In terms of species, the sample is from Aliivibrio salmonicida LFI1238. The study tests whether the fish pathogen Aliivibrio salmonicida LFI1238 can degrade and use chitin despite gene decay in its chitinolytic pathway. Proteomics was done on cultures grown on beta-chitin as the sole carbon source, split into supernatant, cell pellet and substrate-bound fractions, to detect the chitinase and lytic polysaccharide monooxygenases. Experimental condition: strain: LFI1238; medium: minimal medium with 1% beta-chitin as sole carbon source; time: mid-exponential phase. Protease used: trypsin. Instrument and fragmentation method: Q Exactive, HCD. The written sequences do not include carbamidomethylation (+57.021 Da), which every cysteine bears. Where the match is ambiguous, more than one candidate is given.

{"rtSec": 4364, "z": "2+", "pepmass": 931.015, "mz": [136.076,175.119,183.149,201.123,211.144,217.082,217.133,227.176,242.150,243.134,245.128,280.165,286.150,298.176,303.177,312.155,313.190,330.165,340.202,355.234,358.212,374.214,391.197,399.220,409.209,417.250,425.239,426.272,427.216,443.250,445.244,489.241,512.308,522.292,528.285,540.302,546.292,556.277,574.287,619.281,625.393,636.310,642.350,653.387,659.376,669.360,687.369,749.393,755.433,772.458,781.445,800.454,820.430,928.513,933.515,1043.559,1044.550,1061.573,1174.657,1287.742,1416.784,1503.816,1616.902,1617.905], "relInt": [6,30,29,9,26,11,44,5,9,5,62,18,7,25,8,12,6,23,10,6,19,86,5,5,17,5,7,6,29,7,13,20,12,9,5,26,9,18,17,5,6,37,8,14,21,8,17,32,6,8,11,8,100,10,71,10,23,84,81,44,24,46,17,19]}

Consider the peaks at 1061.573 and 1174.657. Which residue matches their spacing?
The spacing comes out at 113.084. That corresponds to leucine or isoleucine (L/I), residue mass 113.084.

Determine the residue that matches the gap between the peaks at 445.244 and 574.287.
The gap comes to 129.043. The residue that fits is glutamate (E), residue mass 129.043.

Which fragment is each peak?
175.119: y1, 183.149: int. PL-CO, 201.123: int. LS, 211.144: int. PL, 217.082: int. SE, 217.133: a2, 227.176: int. LL, 242.150: int. LQ, 243.134: int. EL, 245.128: b2, 280.165: int. PLS-H2O, 286.150: y2-NH3, 298.176: int. PLS, 303.177: y2, 312.155: int. LSE-H2O, 330.165: int. LSE, 340.202: b3-H2O, 355.234: int. LLQ, 358.212: b3, 374.214: y3, 417.250: a4, 426.272: int. LQIA, 427.216: int. PLSE, 443.250: int. LSEL, 445.244: b4, 489.241: y4, 540.302: int. PLSEL, 546.292: a5, 556.277: b5-H2O, 574.287: b5, 619.281: y5-NH3, 636.310: y5, 653.387: int. PLSELL, 659.376: a6, 669.360: b6-H2O, 687.369: b6, 749.393: y6, 772.458: a7, 800.454: b7, 820.430: y7, 928.513: b8, 933.515: y8, 1043.559: y9-H2O, 1044.550: y9-NH3, 1061.573: y9, 1174.657: y10, 1287.742: y11, 1416.784: y12, 1503.816: y13, 1616.902: y14, 1617.905: y14 13C

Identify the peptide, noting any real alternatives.
1. FPLSELLQIAIFDAQR (99%)